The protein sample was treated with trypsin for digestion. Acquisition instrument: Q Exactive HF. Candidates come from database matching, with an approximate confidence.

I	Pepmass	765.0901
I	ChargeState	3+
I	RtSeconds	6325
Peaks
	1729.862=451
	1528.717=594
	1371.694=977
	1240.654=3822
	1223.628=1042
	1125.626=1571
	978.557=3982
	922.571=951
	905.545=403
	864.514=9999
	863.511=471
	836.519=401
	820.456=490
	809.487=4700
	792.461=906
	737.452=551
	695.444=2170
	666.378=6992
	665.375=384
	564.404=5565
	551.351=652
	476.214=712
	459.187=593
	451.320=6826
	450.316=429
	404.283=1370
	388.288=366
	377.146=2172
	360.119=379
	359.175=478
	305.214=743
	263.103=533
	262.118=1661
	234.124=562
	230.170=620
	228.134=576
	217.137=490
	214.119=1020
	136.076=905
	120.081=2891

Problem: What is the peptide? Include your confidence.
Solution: [+304.2071]-VFDVVNFDMINMLK[+304.2071] [very high]

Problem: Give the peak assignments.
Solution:
- 120.081: immonium F
- 214.119: int VN
- 228.134: int IN
- 234.124: int NF-CO
- 262.118: int NF
- 263.103: int FD
- 305.214: tag ion
- 359.175: int MIN
- 377.146: int NFD
- 404.283: b1
- 451.320: y1
- 476.214: int VNFD
- 551.351: b2
- 564.404: y2
- 666.378: b3
- 695.444: y3
- 792.461: y4-NH3
- 809.487: y4
- 836.519: a5
- 864.514: b5
- 905.545: y5-NH3
- 922.571: y5
- 978.557: b6
- 1125.626: b7
- 1223.628: b8-NH3
- 1240.654: b8
- 1371.694: b9
- 1729.862: b12

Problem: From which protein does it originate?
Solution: Peptidylprolyl isomerase domain and WD repeat-containing protein 1 (Ppwd1, A6I5F6), residues 159 to 172.